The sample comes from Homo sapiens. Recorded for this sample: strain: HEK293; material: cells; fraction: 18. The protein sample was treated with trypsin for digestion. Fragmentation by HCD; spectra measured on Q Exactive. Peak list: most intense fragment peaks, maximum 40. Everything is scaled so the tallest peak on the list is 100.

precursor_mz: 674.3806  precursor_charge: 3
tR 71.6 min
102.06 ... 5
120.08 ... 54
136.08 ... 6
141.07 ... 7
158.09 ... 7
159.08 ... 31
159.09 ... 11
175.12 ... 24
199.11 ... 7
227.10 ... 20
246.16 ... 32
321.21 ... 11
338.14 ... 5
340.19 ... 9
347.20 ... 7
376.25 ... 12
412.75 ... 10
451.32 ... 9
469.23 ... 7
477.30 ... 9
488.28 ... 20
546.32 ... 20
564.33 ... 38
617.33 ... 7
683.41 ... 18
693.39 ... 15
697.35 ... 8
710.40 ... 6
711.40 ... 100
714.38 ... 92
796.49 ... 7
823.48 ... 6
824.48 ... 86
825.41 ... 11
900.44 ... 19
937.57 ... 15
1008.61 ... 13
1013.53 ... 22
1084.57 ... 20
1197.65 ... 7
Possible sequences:
1. [+304.2071]-ATSFLLALE[+57.0215]PELEAR, 0.90
Formula: C85[13C]7H150N20[15N]2O28 | Monoisotopic mass: 2020.1165 Da | Intensity explained: 85% | Organism: Homo sapiens | Residues whose order the peaks leave open: L12-E13
Labelled peaks:
- Imm-E, 102.06
- Imm-F, 120.08
- y1-17, 158.09
- y1, 175.12
- internal PE-28, 199.11
- internal PE, 227.10
- y2, 246.16
- internal PEL, 340.19
- b1, 376.25
- internal PELE, 469.23
- b2, 477.30
- y4, 488.28
- b3-18, 546.32
- b3, 564.33
- y5, 617.33
- a4, 683.41
- b4-18, 693.39
- y6-17, 697.35
- b4, 711.40
- y6, 714.38
- a5, 796.49
- b5, 824.48
- y7, 900.44
- b6, 937.57
- b7, 1008.61
- y8, 1013.53
- y9, 1084.57
- y10, 1197.65